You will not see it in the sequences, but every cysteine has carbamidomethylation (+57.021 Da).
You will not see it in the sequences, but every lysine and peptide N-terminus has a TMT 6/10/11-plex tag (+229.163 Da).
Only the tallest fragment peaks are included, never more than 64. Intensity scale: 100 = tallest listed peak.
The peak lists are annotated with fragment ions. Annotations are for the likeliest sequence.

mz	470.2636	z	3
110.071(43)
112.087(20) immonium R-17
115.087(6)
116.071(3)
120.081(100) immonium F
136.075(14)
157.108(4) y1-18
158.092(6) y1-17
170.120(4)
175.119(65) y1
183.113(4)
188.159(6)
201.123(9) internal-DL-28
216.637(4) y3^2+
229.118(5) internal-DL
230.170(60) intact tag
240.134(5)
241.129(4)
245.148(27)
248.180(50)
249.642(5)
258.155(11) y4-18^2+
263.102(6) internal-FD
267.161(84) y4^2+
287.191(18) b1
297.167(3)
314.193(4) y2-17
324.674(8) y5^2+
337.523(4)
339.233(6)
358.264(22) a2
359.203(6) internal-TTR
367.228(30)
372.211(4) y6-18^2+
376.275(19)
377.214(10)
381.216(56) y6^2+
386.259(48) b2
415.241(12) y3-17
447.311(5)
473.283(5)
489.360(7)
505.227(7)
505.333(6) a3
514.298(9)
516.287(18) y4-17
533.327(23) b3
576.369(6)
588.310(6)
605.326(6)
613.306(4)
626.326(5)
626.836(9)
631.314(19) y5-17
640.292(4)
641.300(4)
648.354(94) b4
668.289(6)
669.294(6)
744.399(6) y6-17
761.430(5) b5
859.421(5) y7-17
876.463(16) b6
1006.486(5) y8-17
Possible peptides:
  GVFDLDTTRR, probability 0.99
Modifications: only the fixed ones | Molecular formula: C58[13C]4H102N17[15N]O19 | Calculated monoisotopic mass: 1407.7673 Da | Explained intensity: 69% | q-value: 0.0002 | Protein match: Probable imidazolonepropionase (Amdhd1, Q9DBA8)

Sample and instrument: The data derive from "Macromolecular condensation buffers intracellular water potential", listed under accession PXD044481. The sample was taken from Mus musculus. Experimental condition: material: primary lung fibroblasts; tmt channels: control, hypoosmotic, hyperosmotic, low temperature, high temperature (duplicates) mixed in one run. Enzyme: trypsin. Tandem mass spectra were obtained on Q Exactive by means of HCD fragmentation.